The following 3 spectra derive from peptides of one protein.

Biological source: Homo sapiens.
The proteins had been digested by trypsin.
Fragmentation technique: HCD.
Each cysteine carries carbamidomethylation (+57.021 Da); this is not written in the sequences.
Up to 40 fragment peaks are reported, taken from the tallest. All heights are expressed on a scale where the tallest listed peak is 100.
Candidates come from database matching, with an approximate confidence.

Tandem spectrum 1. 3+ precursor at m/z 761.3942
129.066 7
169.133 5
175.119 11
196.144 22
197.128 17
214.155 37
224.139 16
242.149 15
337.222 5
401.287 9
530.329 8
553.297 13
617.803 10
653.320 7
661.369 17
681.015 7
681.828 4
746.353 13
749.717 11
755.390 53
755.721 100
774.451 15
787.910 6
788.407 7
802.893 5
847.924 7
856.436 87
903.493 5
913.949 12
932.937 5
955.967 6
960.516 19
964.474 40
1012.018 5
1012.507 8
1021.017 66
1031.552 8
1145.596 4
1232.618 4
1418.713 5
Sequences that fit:
* QIITDHRWSNAGELMELIR: 0.99
Labelled peaks:
755.72	precursor-NH3^3+
856.44	y14^2+
1021.02	y17^2+
755.39	precursor-H2O^3+
964.47	y16^2+
214.16	a2
960.52	y8
661.37	y5
224.14	b2-H2O
242.15	b2
774.45	y6
553.30	b5-H2O
746.35	b13-NH3^2+
913.95	y15^2+
175.12	y1
617.80	b10-NH3^2+
401.29	y3
1031.55	y9
530.33	y4
1012.51	y17-NH3^2+
129.07	int AG
653.32	b11-NH3^2+
681.02	y17^3+
847.92	y14-NH3^2+
788.41	y13^2+ iso1
787.91	y13^2+
955.97	y16-NH3^2+
802.89	b14-NH3^2+
337.22	b3-H2O
932.94	b16-NH3^2+
1012.02	y17-H2O^2+
903.49	y7
1418.71	y12
1145.60	y10
681.83	b12-NH3^2+
1232.62	y11

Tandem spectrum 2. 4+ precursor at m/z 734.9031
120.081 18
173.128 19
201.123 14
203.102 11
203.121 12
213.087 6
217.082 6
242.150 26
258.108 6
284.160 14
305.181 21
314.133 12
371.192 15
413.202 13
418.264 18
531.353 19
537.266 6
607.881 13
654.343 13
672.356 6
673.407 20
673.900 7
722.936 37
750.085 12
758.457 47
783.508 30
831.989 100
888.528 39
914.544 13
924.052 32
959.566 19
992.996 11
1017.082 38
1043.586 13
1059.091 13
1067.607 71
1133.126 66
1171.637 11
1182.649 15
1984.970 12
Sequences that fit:
* AGIETTVMTDAAIFAVMSRVNKVIIGTK: 0.99
Labelled peaks:
831.99	y15^2+
1067.61	y20^2+
1133.13	y21^2+
758.46	y14^2+
888.53	y16^2+
1017.08	y19^2+
722.94	y13^2+
924.05	y17^2+
242.15	b3
305.18	y3
673.41	y12^2+
531.35	y5
959.57	y18^2+
120.08	imm(F)
418.26	y4
371.19	b4
1182.65	y22^2+
201.12	y4-NH3^2+
654.34	b7-H2O
607.88	y11^2+
1059.09	y20-NH3^2+
203.10	int TT
217.08	int TD
258.11	int DAA
672.36	b7

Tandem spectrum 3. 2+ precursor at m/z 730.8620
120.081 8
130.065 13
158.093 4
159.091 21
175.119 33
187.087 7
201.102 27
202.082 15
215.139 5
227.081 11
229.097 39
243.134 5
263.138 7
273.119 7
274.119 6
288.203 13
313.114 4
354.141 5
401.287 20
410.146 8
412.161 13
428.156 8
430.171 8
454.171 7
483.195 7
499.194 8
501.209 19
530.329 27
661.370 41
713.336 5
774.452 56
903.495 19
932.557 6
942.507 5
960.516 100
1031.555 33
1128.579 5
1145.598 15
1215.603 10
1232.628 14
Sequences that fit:
* (ac)-WSNAGELMELIR: 0.99
Labelled peaks:
960.52	y8
774.45	y6
661.37	y5
229.10	b1
175.12	y1
1031.56	y9
530.33	y4
201.10	a1
159.09	imm(W)
401.29	y3
501.21	b4
903.50	y7
1145.60	y10
202.08	int SN
1232.63	y11
412.16	b3-H2O
288.20	y2
1215.60	y11-NH3
430.17	b3
273.12	int SNA
483.20	b4-H2O
942.51	y8-H2O
1128.58	y10-NH3
243.13	int EL
215.14	int EL-CO
158.09	y1-NH3

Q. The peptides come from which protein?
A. Translation initiation factor eIF2B subunit beta (EIF2B2, P49770).

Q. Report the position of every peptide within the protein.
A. QIITDHRWSNAGELMELIR (44-62), WSNAGELMELIR (51-62), AGIETTVMTDAAIFAVMSRVNKVIIGTK (210-237).

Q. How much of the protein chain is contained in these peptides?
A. They account for 47 of the protein's 351 residues (13%).